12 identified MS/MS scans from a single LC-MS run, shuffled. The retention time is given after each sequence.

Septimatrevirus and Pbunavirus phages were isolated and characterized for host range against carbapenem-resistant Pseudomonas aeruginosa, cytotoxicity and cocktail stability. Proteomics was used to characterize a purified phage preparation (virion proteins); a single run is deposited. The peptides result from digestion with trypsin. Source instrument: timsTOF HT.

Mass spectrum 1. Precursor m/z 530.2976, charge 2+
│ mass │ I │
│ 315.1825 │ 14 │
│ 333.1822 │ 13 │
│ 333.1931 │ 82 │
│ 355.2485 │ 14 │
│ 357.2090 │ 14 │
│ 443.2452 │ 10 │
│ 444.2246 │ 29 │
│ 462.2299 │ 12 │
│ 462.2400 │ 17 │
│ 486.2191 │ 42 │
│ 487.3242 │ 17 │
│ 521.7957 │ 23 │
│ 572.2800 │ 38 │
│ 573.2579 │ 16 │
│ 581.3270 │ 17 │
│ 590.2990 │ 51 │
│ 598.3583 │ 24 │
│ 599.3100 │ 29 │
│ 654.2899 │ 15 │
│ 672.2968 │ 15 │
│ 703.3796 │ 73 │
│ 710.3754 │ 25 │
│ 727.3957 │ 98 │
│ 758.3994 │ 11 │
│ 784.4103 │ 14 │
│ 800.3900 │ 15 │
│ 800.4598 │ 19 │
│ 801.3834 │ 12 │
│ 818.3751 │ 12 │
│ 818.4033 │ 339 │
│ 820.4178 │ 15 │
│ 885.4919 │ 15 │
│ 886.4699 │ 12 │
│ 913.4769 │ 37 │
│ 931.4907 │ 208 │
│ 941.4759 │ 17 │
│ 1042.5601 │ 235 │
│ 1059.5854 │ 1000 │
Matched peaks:
| m/z | ion |
|---|---|
| 1059.59 | p |
| 818.40 | y6 |
| 931.49 | y7 |
| 727.40 | b6 |
| 333.19 | y2 |
| 703.38 | y5 |
| 590.30 | y4 |
| 486.22 | int. DIQE |
| 572.28 | y4-H2O |
| 913.48 | b7 |
| 444.22 | y3-H2O |
| 710.38 | b6-NH3 |
| 598.36 | b5 |
| 581.33 | b5-NH3 |
| 573.26 | y4-NH3 |
| 800.39 | y6-H2O |
| 357.21 | b3 |
| 315.18 | y2-H2O |
| 801.38 | y6-NH3 |
| 462.23 | y3 |
Peptide call: KLDIQEWK - firm, 99%
Recorded at 49.3 min

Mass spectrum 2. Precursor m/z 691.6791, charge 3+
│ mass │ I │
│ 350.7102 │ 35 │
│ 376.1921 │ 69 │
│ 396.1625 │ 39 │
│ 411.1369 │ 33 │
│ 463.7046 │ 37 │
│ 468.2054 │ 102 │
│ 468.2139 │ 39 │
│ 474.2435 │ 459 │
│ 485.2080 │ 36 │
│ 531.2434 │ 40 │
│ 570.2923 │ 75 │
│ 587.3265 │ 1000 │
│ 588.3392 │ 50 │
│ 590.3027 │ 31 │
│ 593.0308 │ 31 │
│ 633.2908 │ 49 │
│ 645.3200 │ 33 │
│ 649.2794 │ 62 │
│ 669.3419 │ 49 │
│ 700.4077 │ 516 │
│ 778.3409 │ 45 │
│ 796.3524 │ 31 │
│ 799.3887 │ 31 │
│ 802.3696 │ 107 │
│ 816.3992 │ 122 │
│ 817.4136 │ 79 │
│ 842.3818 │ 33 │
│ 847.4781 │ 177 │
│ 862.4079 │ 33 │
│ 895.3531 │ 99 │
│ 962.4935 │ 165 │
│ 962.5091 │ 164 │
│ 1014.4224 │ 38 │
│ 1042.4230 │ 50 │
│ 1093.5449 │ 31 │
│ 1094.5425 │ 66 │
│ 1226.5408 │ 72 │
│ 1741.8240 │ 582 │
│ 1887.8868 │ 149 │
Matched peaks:
| m/z | ion |
|---|---|
| 587.33 | y5 |
| 1741.82 | y15 |
| 700.41 | y6 |
| 474.24 | y4 |
| 847.48 | y7 |
| 962.51 | y8 |
| 817.41 | b8 |
| 570.29 | y5-NH3 |
| 1226.54 | b11 |
| 649.28 | int. PESATY |
| 350.71 | y6 2+ |
| 645.32 | b6 |
| 862.41 | y15-H2O 2+ |
| 799.39 | b8-H2O |
| 1093.54 | y9 |
Peptide call: ALFPESATYMDFLLNNAR - firm, 99%
Recorded at 97.7 min

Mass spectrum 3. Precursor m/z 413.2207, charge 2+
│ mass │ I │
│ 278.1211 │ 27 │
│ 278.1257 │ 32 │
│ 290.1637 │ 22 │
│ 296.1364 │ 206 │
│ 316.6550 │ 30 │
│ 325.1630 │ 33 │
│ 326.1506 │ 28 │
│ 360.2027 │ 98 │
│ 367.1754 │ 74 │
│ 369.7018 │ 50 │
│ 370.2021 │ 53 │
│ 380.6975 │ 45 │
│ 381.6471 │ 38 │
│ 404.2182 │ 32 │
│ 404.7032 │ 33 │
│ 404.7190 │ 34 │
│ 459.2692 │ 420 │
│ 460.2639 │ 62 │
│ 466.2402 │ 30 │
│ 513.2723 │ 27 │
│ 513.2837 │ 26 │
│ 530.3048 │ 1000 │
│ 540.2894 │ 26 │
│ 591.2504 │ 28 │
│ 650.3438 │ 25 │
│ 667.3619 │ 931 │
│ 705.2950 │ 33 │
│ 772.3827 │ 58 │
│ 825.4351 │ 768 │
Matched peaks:
| m/z | ion |
|---|---|
| 530.30 | y5 |
| 667.36 | y6 |
| 825.44 | p |
| 459.27 | y4 |
| 296.14 | b3 |
| 360.20 | y3 |
| 367.18 | b4 |
| 369.70 | y7 2+ |
| 404.70 | p-NH3 2+ |
| 278.13 | b3-H2O |
| 404.22 | p-H2O 2+ |
| 466.24 | b5 |
| 513.27 | y5-NH3 |
| 650.34 | y6-NH3 |
Peptide call: SAHAVQGR - firm, 99%
Recorded at 15.7 min

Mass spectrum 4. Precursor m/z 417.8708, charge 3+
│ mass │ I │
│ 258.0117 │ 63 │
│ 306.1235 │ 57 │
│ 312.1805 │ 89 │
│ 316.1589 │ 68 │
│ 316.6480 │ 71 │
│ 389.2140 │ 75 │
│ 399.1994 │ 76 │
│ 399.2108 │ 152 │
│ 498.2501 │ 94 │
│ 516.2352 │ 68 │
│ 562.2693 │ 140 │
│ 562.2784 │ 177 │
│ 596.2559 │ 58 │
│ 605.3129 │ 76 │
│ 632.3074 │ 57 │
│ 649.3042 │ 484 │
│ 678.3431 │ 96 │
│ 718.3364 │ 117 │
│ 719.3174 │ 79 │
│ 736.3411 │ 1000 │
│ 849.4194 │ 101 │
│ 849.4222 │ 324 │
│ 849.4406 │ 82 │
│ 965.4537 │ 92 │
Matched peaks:
| m/z | ion |
|---|---|
| 736.34 | y6 |
| 649.30 | y5 |
| 849.42 | y7 |
| 399.21 | y3 |
| 562.27 | y4 |
| 718.34 | y6-H2O |
| 498.25 | b5-H2O |
| 312.18 | y2 |
| 719.32 | y6-NH3 |
| 316.65 | y5-NH3 2+ |
Peptide call: SVTDLSSYSHR - firm, 99%
Recorded at 39.5 min

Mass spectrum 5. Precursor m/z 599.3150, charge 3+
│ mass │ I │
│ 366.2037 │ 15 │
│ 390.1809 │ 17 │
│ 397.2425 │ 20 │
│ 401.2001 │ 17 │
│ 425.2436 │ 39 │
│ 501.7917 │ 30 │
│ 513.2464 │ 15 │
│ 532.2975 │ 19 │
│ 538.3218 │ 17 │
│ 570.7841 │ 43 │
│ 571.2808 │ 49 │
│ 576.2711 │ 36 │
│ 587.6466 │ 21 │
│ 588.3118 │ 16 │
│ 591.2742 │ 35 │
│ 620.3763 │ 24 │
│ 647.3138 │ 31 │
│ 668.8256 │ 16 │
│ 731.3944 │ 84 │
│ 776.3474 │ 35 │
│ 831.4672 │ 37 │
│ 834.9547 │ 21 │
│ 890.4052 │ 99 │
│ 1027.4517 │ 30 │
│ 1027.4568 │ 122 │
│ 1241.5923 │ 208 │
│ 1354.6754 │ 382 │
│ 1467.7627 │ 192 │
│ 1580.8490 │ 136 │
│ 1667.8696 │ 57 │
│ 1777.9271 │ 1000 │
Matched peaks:
| m/z | ion |
|---|---|
| 1354.68 | y12 |
| 1241.59 | y11 |
| 1467.76 | y13 |
| 1580.85 | y14 |
| 1027.46 | y9 |
| 890.41 | y8 |
| 1667.87 | y15 |
| 571.28 | y10 2+ iso1 |
| 570.78 | y10 2+ |
| 425.24 | b4-NH3 |
| 576.27 | y5 |
| 776.35 | y7 |
| 647.31 | y6 |
| 501.79 | b9-H2O 2+ |
| 538.32 | b5-NH3 |
| 668.83 | y12-H2O 2+ |
Peptide call: QSLLITLHNEAWGGEK - firm, 99%
Recorded at 70.0 min

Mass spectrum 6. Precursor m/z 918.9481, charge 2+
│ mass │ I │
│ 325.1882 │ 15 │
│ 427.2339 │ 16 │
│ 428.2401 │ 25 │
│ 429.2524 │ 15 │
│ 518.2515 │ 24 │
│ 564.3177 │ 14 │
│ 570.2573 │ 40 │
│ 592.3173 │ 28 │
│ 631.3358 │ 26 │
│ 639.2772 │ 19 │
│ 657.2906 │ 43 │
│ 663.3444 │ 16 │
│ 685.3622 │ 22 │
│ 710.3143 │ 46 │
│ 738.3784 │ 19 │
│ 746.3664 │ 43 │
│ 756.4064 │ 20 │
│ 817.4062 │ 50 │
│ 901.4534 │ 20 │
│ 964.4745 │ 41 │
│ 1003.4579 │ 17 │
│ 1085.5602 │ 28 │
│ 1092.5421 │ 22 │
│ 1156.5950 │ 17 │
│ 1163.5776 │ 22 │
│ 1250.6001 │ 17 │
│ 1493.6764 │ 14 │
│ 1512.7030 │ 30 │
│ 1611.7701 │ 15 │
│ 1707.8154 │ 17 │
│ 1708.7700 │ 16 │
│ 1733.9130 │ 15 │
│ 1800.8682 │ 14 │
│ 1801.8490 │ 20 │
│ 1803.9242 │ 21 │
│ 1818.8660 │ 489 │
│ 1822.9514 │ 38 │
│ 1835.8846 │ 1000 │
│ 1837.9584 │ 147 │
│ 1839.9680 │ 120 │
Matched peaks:
| m/z | ion |
|---|---|
| 817.41 | y7 |
| 657.29 | b6-NH3 |
| 746.37 | y6 |
| 964.47 | y8 |
| 570.26 | b5-NH3 |
| 1512.70 | y13 |
| 631.34 | y5 |
| 518.25 | y4 |
| 1092.54 | y9 |
| 1163.58 | y10 |
| 1250.60 | y11 |
| 1003.46 | b9-NH3 |
| 1611.77 | y14 |
| 325.19 | b3 |
Peptide call: QPVFDSAQFADLDLDR - firm, 99%
Recorded at 78.8 min

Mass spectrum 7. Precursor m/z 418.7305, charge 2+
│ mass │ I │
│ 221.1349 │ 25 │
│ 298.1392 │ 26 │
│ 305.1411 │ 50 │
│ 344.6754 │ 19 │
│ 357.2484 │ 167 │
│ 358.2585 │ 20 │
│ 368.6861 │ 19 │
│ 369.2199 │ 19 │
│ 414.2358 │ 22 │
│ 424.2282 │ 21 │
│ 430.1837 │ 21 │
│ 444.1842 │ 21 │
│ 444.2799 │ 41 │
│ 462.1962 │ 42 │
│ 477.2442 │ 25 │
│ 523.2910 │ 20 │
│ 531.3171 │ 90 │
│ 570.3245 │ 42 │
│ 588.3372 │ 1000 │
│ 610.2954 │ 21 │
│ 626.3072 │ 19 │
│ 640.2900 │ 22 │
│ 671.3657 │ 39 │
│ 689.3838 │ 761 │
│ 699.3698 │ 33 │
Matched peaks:
| m/z | ion |
|---|---|
| 588.34 | y6 |
| 689.38 | y7 |
| 357.25 | y3 |
| 531.32 | y5 |
| 570.32 | y6-H2O |
| 462.20 | b5-H2O |
| 444.28 | y4 |
| 671.37 | y7-H2O |
Peptide call: FTGSSPLK - firm, 99%
Recorded at 35.9 min

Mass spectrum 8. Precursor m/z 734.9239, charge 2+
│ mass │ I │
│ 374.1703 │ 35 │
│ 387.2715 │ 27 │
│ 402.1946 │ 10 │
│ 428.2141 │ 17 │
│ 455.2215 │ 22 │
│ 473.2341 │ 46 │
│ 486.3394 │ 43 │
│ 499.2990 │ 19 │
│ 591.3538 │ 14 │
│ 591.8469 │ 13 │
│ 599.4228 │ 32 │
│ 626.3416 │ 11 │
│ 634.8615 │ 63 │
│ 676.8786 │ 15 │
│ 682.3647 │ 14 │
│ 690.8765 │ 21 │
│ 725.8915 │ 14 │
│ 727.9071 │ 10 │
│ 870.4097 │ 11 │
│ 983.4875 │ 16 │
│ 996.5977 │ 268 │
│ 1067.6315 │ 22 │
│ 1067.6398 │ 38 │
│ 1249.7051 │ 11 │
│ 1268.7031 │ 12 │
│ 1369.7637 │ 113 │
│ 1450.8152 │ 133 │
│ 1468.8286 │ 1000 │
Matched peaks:
| m/z | ion |
|---|---|
| 1468.83 | p |
| 996.60 | y8 |
| 1369.76 | y12 |
| 634.86 | y11 2+ |
| 473.23 | b5 |
| 486.34 | y4 |
| 1067.64 | y9 |
| 599.42 | y5 |
| 387.27 | y3 |
| 455.22 | b5-H2O |
| 983.49 | b9 |
| 676.88 | y12-NH3 2+ |
| 591.35 | y10 2+ |
| 1268.70 | y11 |
| 626.34 | y11-NH3 2+ |
| 870.41 | b8 |
| 402.19 | b4 |
Peptide call: VTSNAPYHLVLVR - firm, 99%
Recorded at 58.0 min

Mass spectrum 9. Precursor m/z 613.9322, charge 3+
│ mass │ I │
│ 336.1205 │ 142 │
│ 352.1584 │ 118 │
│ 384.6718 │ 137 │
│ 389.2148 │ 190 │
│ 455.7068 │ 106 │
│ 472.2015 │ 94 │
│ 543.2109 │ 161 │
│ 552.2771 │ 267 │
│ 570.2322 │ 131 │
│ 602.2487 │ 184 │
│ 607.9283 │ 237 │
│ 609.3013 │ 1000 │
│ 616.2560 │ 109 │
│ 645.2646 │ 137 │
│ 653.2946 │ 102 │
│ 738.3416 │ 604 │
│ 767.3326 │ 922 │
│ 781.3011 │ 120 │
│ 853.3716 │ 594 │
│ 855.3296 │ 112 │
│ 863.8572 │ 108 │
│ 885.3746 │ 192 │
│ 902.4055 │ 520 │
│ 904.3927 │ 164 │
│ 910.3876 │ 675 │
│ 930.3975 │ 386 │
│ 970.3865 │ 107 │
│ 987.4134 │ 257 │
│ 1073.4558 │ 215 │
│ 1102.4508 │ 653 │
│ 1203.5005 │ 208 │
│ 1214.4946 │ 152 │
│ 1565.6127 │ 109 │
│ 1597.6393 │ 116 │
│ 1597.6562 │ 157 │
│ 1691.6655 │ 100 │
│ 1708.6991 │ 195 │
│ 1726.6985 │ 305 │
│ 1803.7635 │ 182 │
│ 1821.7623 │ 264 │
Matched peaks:
| m/z | ion |
|---|---|
| 609.30 | y5 |
| 767.33 | b7 |
| 910.39 | y8 |
| 1102.45 | b10 |
| 738.34 | y6 |
| 853.37 | y7 |
| 902.41 | a8 |
| 930.40 | b8 |
| 1726.70 | y15 |
| 552.28 | y4 |
| 987.41 | b9 |
| 607.93 | p-H2O 3+ |
| 1073.46 | y9 |
| 1708.70 | y15-H2O |
| 389.21 | y3 |
| 543.21 | b10-NH3 2+ |
| 1597.66 | y14 |
| 336.12 | int. YGD |
| 855.33 | y15-NH3 2+ |
| 616.26 | b11 2+ |
| 1565.61 | b14 |
| 863.86 | y15 2+ |
| 970.39 | b9-NH3 |
| 455.71 | y8 2+ |
| 653.29 | b6 |
Peptide call: LEGHTDNYGDEGYNQK - firm, 99%
Recorded at 29.3 min

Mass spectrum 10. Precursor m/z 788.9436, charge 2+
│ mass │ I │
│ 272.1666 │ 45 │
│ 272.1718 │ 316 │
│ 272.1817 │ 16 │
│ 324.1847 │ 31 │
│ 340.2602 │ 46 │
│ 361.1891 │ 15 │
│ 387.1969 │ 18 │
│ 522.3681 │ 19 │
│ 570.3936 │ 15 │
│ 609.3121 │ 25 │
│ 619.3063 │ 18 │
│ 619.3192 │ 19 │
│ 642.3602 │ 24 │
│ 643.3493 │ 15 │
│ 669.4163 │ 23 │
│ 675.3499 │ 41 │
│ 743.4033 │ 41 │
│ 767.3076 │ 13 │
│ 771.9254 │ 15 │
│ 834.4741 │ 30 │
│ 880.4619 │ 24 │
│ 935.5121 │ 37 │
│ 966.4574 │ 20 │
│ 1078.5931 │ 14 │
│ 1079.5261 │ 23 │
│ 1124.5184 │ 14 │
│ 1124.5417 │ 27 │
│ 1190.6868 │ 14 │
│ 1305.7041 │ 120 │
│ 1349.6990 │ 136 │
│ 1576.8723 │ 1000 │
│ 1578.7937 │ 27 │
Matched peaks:
| m/z | ion |
|---|---|
| 1576.87 | p |
| 272.17 | y2 |
| 1305.70 | b12 |
| 340.26 | b3 |
| 743.40 | y7 |
| 935.51 | b8 |
| 834.47 | b7 |
| 1124.54 | y10 |
| 880.46 | y8 |
| 642.36 | y6 |
| 387.20 | y3 |
| 619.31 | y11 2+ |
| 1190.69 | b11 |
Peptide call: ILLLDEHTAALDPR - firm, 99%
Recorded at 67.1 min

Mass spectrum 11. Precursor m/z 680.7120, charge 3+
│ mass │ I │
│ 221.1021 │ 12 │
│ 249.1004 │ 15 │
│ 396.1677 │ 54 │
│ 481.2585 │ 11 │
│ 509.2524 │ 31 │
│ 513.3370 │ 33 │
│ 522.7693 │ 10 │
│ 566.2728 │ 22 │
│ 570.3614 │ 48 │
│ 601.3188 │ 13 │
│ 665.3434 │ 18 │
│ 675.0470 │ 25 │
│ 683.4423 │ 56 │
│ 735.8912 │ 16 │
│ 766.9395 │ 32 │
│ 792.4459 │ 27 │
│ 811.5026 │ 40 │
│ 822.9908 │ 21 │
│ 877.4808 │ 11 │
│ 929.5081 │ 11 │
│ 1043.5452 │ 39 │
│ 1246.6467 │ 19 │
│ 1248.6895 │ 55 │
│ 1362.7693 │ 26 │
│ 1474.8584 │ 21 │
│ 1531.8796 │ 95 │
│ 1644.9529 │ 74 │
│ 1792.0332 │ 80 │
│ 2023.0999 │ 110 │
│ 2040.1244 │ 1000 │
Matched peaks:
| m/z | ion |
|---|---|
| 2040.12 | p |
| 1531.88 | y14 |
| 1792.03 | y16 |
| 1644.95 | y15 |
| 683.44 | y7 |
| 1248.69 | y11 |
| 396.17 | b3 |
| 570.36 | y6 |
| 811.50 | y8 |
| 1043.55 | b9 |
| 513.34 | y5 |
| 509.25 | b4 |
| 792.45 | b7 |
| 675.05 | p-NH3 3+ |
| 566.27 | b5 |
| 822.99 | y15 2+ |
| 1474.86 | y13 |
| 735.89 | b12 2+ |
| 249.10 | b2 |
| 221.10 | a2 |
| 481.26 | a4 |
| 929.51 | b8 |
Peptide call: [-17.0265]-QHFLGLIHNWQIGPGVLK - firm, 99%
Recorded at 90.6 min

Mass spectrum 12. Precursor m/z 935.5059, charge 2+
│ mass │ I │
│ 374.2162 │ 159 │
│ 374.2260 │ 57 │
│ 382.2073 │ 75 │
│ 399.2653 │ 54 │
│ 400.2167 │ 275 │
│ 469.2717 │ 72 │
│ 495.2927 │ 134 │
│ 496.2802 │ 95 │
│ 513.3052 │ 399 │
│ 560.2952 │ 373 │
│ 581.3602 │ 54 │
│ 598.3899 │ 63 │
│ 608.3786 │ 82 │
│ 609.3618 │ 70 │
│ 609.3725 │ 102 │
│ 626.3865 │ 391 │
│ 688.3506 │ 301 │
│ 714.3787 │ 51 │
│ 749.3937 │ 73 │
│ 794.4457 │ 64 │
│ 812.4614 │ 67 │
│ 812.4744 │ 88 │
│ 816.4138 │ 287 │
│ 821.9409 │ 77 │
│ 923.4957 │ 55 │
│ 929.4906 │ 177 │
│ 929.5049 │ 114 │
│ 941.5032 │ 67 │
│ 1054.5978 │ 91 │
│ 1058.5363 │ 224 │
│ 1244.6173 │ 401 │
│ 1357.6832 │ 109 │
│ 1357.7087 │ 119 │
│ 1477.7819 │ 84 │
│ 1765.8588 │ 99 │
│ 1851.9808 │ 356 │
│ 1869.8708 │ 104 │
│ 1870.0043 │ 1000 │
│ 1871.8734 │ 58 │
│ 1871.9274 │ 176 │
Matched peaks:
| m/z | ion |
|---|---|
| 1870.00 | p |
| 1244.62 | y9 |
| 513.31 | b5 |
| 626.39 | b6 |
| 560.30 | y4 |
| 688.35 | y5 |
| 816.41 | y6 |
| 400.22 | b4 |
| 1058.54 | y8 |
| 929.49 | y7 |
| 374.22 | y3 |
| 495.29 | b5-H2O |
| 1357.71 | y10 |
| 496.28 | b5-NH3 |
| 1054.60 | b9 |
| 608.38 | b6-H2O |
| 821.94 | y13 2+ |
| 382.21 | b4-H2O |
| 609.36 | b6-NH3 |
| 941.50 | b8 |
| 812.46 | b7 |
| 794.45 | b7-H2O |
| 598.39 | a6 |
| 923.50 | b8-H2O |
Peptide call: LNTALIWELQQWQAR - firm, 99%
Recorded at 90.8 min